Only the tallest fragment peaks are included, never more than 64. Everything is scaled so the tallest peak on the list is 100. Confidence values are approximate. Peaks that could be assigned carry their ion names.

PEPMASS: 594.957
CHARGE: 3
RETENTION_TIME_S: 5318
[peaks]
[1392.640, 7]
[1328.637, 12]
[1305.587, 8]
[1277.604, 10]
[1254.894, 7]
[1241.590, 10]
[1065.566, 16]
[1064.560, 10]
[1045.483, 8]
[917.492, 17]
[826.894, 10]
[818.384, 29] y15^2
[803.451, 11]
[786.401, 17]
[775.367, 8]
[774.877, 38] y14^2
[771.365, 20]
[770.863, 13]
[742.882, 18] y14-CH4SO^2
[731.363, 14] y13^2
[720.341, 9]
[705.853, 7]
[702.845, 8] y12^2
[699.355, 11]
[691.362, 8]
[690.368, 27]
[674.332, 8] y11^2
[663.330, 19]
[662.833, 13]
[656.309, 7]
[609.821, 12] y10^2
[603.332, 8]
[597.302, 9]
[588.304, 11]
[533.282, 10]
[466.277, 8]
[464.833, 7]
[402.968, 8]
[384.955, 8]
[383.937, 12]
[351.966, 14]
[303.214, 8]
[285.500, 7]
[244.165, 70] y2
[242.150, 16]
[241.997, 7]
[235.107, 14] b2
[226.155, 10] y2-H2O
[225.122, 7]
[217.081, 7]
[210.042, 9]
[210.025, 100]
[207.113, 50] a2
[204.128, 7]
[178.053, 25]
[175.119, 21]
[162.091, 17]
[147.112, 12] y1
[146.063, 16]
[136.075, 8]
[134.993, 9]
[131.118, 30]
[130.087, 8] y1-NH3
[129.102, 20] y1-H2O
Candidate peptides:
- FSSGGEAMREVQM(+15.99)IPK | long shot, 35%
- FSSGGEAM(+15.99)REVQMIPK | long shot, 30%
- FSSGGEAM(+15.99)REVQMLPK | long shot, 30%
Another precursor seems to contribute: LQTDMEFNLSHYKR (3+, m/z 594.62): y1 175.119, b2 242.150, y2 303.214, y3 466.277, y4 603.332, y5 690.368, y6 803.451, y7 917.492, y8 1064.560

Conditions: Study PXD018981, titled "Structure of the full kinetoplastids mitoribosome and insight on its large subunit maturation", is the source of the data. Species listed for the study: Leishmania tarentolae and Trypanosoma cruzi cruzi. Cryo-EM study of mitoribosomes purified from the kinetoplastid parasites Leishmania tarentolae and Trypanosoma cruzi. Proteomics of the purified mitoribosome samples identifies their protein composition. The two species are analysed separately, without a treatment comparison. The peptides result from digestion with trypsin. Data were collected on Q Exactive.